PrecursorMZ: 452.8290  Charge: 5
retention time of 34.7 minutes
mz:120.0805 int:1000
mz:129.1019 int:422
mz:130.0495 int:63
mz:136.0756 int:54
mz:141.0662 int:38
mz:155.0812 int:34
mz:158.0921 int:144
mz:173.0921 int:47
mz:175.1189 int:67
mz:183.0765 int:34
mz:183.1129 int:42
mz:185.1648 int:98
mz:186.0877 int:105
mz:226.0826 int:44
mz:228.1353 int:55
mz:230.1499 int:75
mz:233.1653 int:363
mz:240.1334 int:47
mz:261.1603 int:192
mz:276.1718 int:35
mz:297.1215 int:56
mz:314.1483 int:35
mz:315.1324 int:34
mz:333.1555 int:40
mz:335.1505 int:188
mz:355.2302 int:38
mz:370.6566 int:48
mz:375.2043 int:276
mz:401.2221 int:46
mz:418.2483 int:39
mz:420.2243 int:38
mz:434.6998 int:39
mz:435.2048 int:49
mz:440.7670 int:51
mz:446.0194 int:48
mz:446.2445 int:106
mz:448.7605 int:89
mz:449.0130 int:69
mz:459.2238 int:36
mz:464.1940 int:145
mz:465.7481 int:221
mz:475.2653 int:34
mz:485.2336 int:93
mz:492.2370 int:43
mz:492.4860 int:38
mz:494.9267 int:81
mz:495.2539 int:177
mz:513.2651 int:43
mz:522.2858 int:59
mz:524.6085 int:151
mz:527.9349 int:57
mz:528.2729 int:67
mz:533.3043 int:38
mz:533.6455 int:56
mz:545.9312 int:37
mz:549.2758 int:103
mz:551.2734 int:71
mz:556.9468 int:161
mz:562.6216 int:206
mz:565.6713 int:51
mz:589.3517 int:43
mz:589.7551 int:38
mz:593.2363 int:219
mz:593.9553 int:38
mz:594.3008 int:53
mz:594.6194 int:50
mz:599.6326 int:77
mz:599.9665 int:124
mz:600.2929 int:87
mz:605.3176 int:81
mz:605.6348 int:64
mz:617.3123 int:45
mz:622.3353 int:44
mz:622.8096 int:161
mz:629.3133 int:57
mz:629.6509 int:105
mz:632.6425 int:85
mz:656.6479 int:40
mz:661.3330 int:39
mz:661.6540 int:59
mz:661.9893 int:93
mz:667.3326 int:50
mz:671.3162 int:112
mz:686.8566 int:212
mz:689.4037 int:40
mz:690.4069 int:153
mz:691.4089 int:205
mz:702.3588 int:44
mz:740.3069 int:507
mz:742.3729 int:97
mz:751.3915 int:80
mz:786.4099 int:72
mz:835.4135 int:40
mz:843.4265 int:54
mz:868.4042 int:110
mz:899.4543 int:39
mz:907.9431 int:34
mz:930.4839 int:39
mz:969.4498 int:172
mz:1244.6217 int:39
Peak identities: y1 +R (175.1189) | y2 +C(+57.02) (335.1505) | y3 +E (464.1940) | y4 +E (593.2363) | y4(2+) (297.1215) | y5 +F (740.3069) | y5(2+) (370.6566) | y6 +K (868.4042) | y6(2+) (434.6998) | y7 +T (969.4498) | y7(2+) (485.2336) | y8(2+) +K (549.2758) | y9 +F (1244.6217) | y9(2+) (622.8096) | y10(2+) +K (686.8566) | y12(2+) +AQ (786.4099) | y12(3+) (524.6085) | y13(2+) +N (843.4265) | y13(3+) (562.6216) | y14(2+) +E (907.9431) | y14(3+) (605.6348) | y15(3+) +A (629.3133) | y16(3+) +N (667.3326) | b2 +FL (261.1603) | b3 +N (375.2043) | b4 +A (446.2445) | y1-NH3 (158.0921) | y11-NH3(2+) (742.3729) | b6-H2O (671.3162) | a2 (233.1653) | a4 (418.2483) | int NA (186.0877) | int LN (228.1353) | int KT (230.1499) | int KF (276.1718) | int NAQ (314.1483) | int NAE (315.1324) | int AQKF (475.2653) | imm F (120.0805) | y15(3+) 13C (629.6509)
Putative IDs:
1. FLNAENAQKFKTKFEEC(+57.02)R 99%
Modified residues: carbamidomethylation on C17
Mass error: -0.9 ppm
Matched intensity: 57%
Organism: Homo sapiens
Order not fixed by the main ion series: F1-L2, A7-Q8

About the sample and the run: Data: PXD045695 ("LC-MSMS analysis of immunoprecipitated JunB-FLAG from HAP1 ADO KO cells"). Species of origin: Homo sapiens. Conditions of this sample: strain: HAP1; material: cells; genotype: ADO knockout, transfected with JUNB-FLAG plasmid; health: chronic myelogenous leukemia derived cell line; treatment: non-targeting control siRNA; dose: 25 nM siRNA; medium: IMDM; extract: JUNB-FLAG immunoprecipitation (Flag-Trap), Arg-C digest. Spectra were acquired by HCD fragmentation; the instrument was Orbitrap Eclipse.